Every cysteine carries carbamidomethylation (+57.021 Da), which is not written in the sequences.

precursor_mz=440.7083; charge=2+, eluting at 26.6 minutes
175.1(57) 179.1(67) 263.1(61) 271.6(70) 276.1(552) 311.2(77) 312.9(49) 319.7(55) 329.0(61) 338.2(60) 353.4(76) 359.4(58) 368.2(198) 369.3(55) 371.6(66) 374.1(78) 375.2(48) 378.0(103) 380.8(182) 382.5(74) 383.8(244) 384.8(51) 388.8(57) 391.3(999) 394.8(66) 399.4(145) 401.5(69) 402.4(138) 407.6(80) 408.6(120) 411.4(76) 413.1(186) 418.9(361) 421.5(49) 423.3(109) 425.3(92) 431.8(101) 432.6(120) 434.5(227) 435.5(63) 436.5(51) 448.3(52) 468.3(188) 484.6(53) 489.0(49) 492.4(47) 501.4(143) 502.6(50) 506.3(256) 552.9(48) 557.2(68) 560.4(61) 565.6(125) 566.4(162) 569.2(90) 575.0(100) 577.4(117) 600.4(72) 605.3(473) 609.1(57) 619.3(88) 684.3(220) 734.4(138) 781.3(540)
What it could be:
  VPDRHPC (prob. 0.99)
PTMs: only the fixed ones; Cleavages seen: 5 of 6; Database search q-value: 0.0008; Protein match: T-complex protein 1 subunit beta (CCT2, A0A6J0T3Y7); Order taken from the database: P6-C7
Annotated peaks:
276.1: y2
391.3: y6(2+)
413.1: y3
431.8: p-H2O(2+)
468.3: b4
569.2: y4
605.3: b5
684.3: y5
781.3: y6

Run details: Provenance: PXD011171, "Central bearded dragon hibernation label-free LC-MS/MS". Sample species: Pogona vitticeps. The peptides result from digestion with trypsin. Instrument used: Orbitrap Fusion Lumos. Expect fragment mass errors of up to 0.5 m/z.